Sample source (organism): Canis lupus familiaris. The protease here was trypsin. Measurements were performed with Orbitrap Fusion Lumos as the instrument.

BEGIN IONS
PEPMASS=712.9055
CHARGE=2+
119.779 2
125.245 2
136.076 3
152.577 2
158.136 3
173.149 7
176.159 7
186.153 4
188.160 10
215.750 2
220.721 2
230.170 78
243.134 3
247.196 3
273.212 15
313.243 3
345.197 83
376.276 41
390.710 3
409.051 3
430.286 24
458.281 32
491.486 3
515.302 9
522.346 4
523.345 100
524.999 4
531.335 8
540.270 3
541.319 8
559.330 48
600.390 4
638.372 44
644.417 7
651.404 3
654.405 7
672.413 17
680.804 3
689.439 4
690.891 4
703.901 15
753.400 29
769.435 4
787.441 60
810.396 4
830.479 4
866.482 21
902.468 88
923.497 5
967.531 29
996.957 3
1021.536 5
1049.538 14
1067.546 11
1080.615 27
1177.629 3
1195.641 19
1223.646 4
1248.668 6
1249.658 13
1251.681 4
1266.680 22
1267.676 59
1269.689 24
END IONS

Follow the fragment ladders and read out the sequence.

Precursor neutral mass is 1423.796 Da (m/z 712.9055, charge state 2+).

Beginning at water plus a proton (19.018), read the y ions from the C-terminus:
y1 376.276: +357.258 = K(+229.16)
y2 523.345: +147.069 = F
y3 638.372: +115.027 = D
y4 753.400: +115.028 = D
y5 866.482: +113.082 = L/I
y6 967.531: +101.049 = T
y7 1080.615: +113.084 = L/I
From: last y ion; to: whole peptide (MH+); difference: 344.19 = D with the terminal +229.16

With a proton (1.007) as the starting point, the b ladder from the N-terminus reads:
b1 345.197: +344.190 = D with the terminal +229.16
b2 458.281: +113.084 = L/I
b3 559.330: +101.049 = T
b4 672.413: +113.083 = L/I
b5 787.441: +115.028 = D
b6 902.468: +115.027 = D
b7 1049.538: +147.070 = F
Going from the last b ion to the whole peptide (MH+ minus water): 357.26 = K(+229.16)

Result: [TMT6plex]-DLTLDDFK[TMT6plex], 1423.796 Da (calculated). Note that the steps do not separate L from I.

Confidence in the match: 99%
Marked peaks:
523.35 → y2
902.47 → b6
345.20 → b1
230.17 → tag ion
787.44 → b5
559.33 → b3
638.37 → y3
376.28 → y1
458.28 → b2
967.53 → y6
753.40 → y4
1080.62 → y7
430.29 → a2
866.48 → y5
672.41 → b4
703.90 → parent-H2O²⁺
1049.54 → b7
531.34 → a3
541.32 → b3-H2O
654.41 → b4-H2O
644.42 → a4
1021.54 → a7
769.44 → b5-H2O